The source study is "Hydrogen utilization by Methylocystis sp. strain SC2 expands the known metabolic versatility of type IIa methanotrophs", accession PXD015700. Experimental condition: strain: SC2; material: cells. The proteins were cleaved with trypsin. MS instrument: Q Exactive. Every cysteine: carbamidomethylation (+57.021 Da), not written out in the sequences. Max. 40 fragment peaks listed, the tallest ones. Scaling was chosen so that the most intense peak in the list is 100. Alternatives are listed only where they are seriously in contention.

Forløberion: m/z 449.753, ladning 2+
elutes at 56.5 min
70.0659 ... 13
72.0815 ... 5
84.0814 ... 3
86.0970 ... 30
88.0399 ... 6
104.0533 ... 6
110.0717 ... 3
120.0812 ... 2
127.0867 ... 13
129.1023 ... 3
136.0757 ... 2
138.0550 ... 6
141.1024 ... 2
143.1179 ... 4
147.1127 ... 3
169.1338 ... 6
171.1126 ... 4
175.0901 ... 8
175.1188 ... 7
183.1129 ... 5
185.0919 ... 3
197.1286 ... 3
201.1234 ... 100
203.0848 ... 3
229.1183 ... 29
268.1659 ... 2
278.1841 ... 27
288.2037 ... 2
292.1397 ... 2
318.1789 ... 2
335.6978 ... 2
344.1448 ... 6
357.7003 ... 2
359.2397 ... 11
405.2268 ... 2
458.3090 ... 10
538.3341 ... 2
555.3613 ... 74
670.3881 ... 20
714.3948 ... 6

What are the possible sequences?
DLDPVALR - 99%

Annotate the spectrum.
y1 at 175.1188; y2 at 288.2037; y3 at 359.2397; y4 at 458.3090; y5 at 555.3613; y5++ at 278.1841; y6 at 670.3881; y6++ at 335.6978; b2 at 229.1183; b3 at 344.1448; y5-NH3 at 538.3341; a1 at 88.0399; a2 at 201.1234; int(VA-CO) at 143.1179; int(PV-CO) at 169.1338; int(VA) at 171.1126; int(PV) at 197.1286; int(PVA) at 268.1659; P immonium at 70.0659; V immonium at 72.0815; L/I immonium at 86.0970